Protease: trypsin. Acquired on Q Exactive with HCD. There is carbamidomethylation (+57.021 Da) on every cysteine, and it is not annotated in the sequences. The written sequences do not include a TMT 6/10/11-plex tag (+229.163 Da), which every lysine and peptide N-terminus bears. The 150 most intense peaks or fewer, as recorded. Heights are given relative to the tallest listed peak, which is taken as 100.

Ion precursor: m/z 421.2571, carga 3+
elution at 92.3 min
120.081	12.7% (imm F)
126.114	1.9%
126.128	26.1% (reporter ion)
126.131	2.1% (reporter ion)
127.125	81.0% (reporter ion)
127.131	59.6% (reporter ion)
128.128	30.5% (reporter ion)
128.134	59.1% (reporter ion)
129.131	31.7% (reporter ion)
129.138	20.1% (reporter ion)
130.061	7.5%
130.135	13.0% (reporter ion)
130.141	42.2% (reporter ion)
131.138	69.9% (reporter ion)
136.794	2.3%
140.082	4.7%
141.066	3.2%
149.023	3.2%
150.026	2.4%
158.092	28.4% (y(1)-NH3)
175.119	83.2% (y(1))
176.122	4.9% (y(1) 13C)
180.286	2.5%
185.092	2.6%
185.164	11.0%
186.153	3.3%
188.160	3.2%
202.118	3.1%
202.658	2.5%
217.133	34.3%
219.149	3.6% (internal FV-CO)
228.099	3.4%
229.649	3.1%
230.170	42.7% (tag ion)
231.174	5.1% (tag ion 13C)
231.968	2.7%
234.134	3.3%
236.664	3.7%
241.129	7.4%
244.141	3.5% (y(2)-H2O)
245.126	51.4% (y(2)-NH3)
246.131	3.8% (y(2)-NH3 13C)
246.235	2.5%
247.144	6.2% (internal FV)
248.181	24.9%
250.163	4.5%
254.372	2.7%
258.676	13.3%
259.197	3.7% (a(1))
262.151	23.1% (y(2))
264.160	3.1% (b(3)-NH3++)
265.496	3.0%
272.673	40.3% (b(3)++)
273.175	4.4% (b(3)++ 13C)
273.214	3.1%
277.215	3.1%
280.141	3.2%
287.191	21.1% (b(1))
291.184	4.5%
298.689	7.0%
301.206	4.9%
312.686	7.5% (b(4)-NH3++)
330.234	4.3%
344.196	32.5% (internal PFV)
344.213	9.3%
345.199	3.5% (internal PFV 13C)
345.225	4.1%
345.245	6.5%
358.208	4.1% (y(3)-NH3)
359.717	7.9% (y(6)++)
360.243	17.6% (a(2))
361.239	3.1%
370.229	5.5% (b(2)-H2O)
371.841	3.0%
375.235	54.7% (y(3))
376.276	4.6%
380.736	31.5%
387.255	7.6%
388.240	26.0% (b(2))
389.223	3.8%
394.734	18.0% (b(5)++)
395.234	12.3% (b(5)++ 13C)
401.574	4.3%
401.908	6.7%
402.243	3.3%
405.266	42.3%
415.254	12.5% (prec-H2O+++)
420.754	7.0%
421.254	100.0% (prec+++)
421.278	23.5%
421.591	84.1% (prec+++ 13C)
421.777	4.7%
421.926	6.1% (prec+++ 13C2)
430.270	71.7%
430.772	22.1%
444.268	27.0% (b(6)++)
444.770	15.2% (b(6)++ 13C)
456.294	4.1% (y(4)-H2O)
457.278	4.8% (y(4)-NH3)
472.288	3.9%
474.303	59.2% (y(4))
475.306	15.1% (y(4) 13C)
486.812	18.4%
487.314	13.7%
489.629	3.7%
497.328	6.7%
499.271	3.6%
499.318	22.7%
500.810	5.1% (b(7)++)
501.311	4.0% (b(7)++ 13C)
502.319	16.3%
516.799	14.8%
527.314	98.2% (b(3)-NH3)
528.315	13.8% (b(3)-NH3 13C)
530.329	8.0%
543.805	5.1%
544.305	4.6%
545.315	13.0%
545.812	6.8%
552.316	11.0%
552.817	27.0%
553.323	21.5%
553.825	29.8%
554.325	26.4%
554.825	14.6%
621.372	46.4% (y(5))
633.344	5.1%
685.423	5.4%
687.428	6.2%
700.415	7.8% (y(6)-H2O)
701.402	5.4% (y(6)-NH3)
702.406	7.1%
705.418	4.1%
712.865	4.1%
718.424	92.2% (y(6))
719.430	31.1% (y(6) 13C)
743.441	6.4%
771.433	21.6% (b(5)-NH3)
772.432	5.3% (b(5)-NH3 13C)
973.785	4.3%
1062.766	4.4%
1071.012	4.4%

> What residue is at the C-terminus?
Arginine (R)

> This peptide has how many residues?
9 residues.

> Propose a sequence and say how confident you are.
GTRPFVISR, confident

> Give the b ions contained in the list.
b1, b2, b3, b5, b6 and b7.

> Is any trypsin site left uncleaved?
Zero missed sites.

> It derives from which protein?
Lysosomal alpha-glucosidase (GAA, P10253), residues 592 to 600.

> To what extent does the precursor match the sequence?
Computed m/z 421.2575, giving -0.9 ppm error.